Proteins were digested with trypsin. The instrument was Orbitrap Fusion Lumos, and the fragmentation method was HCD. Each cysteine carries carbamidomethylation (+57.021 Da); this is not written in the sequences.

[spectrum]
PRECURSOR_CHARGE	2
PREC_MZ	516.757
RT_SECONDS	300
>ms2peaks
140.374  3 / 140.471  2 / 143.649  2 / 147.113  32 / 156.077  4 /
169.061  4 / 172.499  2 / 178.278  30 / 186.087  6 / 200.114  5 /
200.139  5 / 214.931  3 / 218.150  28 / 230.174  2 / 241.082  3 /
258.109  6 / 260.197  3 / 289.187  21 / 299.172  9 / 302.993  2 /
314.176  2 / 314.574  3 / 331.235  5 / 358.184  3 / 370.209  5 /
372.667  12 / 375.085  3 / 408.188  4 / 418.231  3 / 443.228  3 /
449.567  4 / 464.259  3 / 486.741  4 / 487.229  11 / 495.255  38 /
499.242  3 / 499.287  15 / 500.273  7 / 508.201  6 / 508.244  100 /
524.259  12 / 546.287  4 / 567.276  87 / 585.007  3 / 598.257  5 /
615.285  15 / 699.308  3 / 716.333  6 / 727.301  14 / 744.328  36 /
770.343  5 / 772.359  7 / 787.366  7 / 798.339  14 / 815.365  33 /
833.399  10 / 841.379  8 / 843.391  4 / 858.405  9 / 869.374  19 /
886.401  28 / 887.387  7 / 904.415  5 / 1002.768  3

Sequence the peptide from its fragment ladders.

The precursor, m/z 516.757 with charge state 2+, has neutral mass 1031.499 Da.

y-ion series, C-terminus onward, starting at 19.018 (water plus a proton):
y1 147.113: +128.095 = K
y2 218.150: +71.037 = A
y3 289.187: +71.037 = A
y4 418.231: +129.044 = E
y5 546.287: +128.056 = Q
y(n) 833.399: +287.112 = possibly T + W (order not shown)
Gap from the last y ion to MH+: 199.11 = possibly A + Q (order not shown)

Here is the b series, read from the N-terminus and starting from a proton (1.007):
b(n) 200.114: +199.107 = possibly A + Q (order not shown)
b(n) 358.184: +158.070 = possibly A + S, or G + T (order not shown)
b(n) 487.229: +129.045 = E
b(n) 615.285: +128.056 = Q
b(n) 744.328: +129.043 = E
b(n) 815.365: +71.037 = A
b(n) 886.401: +71.036 = A
Mass difference, last b ion to MH+ minus H2O: 128.10 = K

These singly charged ions give only part of the sequence: [199.107][158.070]EQEAAK.

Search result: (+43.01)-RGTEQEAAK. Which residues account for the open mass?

The gap of 199.107 is (+43.01)-R, calculated 199.107.
The gap of 158.070 is GT, calculated 158.069.
Whole peptide: calculated 1031.500 Da, measured 1031.499.

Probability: 85%
Fragment assignments: 147.113 -> y1; 218.150 -> y2; 289.187 -> y3; 418.231 -> y4; 546.287 -> y5; 833.399 -> y8; 200.114 -> b1; 358.184 -> b3; 487.229 -> b4; 615.285 -> b5; 744.328 -> b6; 372.667 -> b6^2; 815.365 -> b7; 408.188 -> b7^2; 886.401 -> b8; 200.139 -> y2-H2O; 598.257 -> b5-NH3; 727.301 -> b6-NH3; 798.339 -> b7-NH3; 869.374 -> b8-NH3; 716.333 -> a6; 787.366 -> a7; 858.405 -> a8; 508.244 -> parent-NH3^2; 258.109 -> internal EQ